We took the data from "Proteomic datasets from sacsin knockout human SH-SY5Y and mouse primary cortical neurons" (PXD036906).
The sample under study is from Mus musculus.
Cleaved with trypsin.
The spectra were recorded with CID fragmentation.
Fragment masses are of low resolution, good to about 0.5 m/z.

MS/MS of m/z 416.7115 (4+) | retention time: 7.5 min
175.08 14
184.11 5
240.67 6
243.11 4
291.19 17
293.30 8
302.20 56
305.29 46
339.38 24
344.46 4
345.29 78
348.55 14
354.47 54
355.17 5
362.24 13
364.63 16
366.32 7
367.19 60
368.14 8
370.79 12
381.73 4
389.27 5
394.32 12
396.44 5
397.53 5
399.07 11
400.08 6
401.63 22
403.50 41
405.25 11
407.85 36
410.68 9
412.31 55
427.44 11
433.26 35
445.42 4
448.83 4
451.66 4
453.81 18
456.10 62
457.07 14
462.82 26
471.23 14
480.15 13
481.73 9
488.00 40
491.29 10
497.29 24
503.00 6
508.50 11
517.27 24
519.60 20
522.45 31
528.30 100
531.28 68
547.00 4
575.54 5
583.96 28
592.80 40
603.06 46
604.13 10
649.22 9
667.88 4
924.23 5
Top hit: (tmt)-HLENNSHFGSHR
ID confidence: very strong
Modifications: a TMT 6/10/11-plex tag on the N-terminus
Calculated monoisotopic mass: 1662.8178 Da
Precursor error: -0.5 ppm
Matched intensity: 64%
Cleavages seen: 9 of 11
Protein match: ATP-dependent RNA helicase A (Dhx9, O70133)
Organism: Mus musculus
Neutral mass: 1662.817 Da
Residues whose order the peaks leave open: N5-S6, S10-H11
Fragment annotation:
m/z 175.08: y1
m/z 399.07: y3
m/z 456.10: y4
m/z 603.06: y5
m/z 302.20: y5^2
m/z 370.79: y6^2
m/z 471.23: y8^2
m/z 528.30: y9^2
m/z 592.80: y10^2
m/z 649.22: y11^2
m/z 433.26: y11^3
m/z 367.19: b1
m/z 184.11: b1^2
m/z 480.15: b2
m/z 240.67: b2^2
m/z 305.29: b3^2
m/z 462.82: b6^2
m/z 531.28: b7^2
m/z 354.47: b7^3
m/z 403.50: b8^3
m/z 497.29: b11^3
m/z 405.25: y7-H2O^2
m/z 453.81: b6-H2O^2
m/z 667.88: b10-H2O^2
m/z 362.24: b4^2 or y6-NH3^2
m/z 412.31: precursor-H2O^4
m/z 368.14: b1 isotope
m/z 457.07: y4 isotope
m/z 604.13: y5 isotope